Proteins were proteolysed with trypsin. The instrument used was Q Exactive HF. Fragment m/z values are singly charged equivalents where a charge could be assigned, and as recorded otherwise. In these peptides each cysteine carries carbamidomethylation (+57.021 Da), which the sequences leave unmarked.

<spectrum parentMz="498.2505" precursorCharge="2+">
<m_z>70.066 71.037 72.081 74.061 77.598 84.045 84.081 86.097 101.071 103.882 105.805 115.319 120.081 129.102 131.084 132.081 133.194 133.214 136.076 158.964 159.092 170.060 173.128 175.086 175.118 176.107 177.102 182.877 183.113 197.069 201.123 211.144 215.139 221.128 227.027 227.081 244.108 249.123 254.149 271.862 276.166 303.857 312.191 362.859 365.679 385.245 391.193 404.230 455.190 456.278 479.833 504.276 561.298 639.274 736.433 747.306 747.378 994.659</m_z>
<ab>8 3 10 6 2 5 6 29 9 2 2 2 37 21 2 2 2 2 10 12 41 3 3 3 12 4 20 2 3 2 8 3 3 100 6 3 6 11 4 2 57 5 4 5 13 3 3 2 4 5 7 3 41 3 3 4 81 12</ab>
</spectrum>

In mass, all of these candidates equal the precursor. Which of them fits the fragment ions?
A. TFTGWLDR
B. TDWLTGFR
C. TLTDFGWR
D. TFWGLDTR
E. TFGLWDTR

Pick D, TFWGLDTR.

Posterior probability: 99%
Annotation: 175.118 = y1; 276.166 = y2; 391.193 = y3; 504.276 = y4; 561.298 = y5; 747.378 = y6; 249.123 = b2; 365.679 = y6-NH3(2+); 74.061 = a1; 221.128 = a2; 244.108 = internal WG; 86.097 = imm L/I; 120.081 = imm F; 159.092 = imm W